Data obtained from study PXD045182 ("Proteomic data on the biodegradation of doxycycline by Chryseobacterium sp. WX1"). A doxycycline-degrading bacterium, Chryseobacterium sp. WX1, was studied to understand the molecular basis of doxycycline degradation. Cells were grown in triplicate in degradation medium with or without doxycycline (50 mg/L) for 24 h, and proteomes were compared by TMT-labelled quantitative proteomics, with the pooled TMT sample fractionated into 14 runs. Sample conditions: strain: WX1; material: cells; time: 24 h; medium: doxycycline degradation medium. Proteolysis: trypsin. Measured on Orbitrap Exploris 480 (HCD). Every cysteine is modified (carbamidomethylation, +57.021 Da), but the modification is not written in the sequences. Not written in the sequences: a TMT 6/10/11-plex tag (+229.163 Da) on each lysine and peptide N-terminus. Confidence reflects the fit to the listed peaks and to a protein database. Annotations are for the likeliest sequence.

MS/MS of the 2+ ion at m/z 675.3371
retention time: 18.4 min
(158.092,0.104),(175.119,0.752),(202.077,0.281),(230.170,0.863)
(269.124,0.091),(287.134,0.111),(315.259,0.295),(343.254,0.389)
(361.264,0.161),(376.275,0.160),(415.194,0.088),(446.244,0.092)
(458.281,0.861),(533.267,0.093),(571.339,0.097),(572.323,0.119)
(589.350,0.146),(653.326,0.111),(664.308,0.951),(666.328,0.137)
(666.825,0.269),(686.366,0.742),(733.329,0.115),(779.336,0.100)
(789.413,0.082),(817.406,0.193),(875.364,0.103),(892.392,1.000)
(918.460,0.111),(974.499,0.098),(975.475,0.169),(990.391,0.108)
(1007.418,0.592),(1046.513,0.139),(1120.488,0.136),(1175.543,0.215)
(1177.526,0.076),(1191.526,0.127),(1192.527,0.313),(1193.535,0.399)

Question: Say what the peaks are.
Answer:
175.119  y1
533.267  y5
664.308  y6
892.392  y8
1007.418  y9
343.254  b1
458.281  b2
572.323  b3
686.366  b4
817.406  b5
918.460  b6
975.475  b7
1046.513  b8
158.092  y1-NH3
287.134  y2-NH3
415.194  y4-NH3
875.364  y8-NH3
990.391  y9-NH3
315.259  a1
789.413  a5
666.328  parent-H2O^2
666.825  parent-NH3^2
230.170  cleaved tag

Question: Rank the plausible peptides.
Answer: LN(deam)NNMTGAER
Est. probability: 0.95

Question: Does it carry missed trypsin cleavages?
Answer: Missed cleavages: none.